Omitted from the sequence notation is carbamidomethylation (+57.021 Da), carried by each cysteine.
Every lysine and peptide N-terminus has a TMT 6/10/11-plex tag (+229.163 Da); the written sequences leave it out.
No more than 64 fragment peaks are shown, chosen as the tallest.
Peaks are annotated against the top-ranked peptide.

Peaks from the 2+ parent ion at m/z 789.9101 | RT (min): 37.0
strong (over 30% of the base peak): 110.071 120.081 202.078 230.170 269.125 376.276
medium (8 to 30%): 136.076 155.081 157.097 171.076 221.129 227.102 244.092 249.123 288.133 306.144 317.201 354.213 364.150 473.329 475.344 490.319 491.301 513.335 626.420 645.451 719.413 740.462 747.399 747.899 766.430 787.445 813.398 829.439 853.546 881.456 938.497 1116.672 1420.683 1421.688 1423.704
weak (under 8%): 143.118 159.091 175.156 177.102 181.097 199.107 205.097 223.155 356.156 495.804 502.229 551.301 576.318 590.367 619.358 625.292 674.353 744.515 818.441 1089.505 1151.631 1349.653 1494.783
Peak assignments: y1+ = 376.28, y2+ = 490.32, y3+ = 619.36, y4+ = 766.43, y5+ = 881.46, b1+ = 317.20, b3+ = 551.30, b5+ = 813.40, b7+ = 1089.51, immonium F = 120.08, cleaved tag = 230.17
Leading candidate: SFSFDFENK (prob. 0.99)
Modified residues: only the fixed ones
Calculated monoisotopic mass: 1577.8132 Da
Precursor error: -4.8 ppm
Bond coverage: 7 of 8
Precursor neutral mass: 1577.806 Da
Residues the ladder does not order: F2-S3

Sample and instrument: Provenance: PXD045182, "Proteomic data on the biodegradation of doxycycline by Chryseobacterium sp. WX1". Organism(s): Chryseobacterium sp. P567. Experimental condition: strain: WX1; material: cells; time: 24 h; medium: doxycycline degradation medium. The peptides result from digestion with trypsin. MS/MS on Orbitrap Exploris 480, fragmentation by HCD.